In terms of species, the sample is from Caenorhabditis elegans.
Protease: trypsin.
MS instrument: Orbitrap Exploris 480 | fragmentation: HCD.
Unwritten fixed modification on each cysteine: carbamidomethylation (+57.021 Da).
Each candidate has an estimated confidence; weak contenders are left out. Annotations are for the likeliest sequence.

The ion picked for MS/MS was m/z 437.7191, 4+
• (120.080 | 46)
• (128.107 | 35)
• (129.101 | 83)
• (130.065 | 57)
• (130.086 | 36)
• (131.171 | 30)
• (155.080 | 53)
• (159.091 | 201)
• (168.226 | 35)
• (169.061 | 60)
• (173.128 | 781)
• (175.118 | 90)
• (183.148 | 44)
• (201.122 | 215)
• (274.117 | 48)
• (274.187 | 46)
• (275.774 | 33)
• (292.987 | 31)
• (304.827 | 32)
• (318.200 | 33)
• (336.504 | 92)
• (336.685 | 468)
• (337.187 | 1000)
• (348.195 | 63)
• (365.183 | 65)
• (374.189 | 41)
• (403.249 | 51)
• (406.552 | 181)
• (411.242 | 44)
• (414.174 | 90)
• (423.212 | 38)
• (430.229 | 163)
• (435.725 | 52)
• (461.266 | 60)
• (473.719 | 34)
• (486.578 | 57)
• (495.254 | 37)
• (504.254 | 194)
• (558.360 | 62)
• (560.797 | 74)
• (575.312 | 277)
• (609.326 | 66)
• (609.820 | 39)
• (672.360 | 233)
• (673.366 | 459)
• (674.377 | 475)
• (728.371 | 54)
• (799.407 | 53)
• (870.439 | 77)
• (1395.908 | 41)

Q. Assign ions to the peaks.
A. [(175.118, "y1 +R"), (274.187, "y2 +V"), (411.242, "y3 +H"), (728.371, "y6 +TSE"), (799.407, "y7 +A"), (870.439, "y8 +A"), (435.725, "y8^2"), (504.254, "y9^2 +H"), (336.504, "y9^3"), (560.797, "y10^2 +L"), (609.326, "y11^2 +P"), (406.552, "y11^3"), (430.229, "y12^3 +A"), (495.254, "y9-H2O^2"), (169.061, "b2-H2O"), (159.091, "imm. W")]

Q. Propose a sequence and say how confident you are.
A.
- EGSWAPLHAATSEHVR	0.99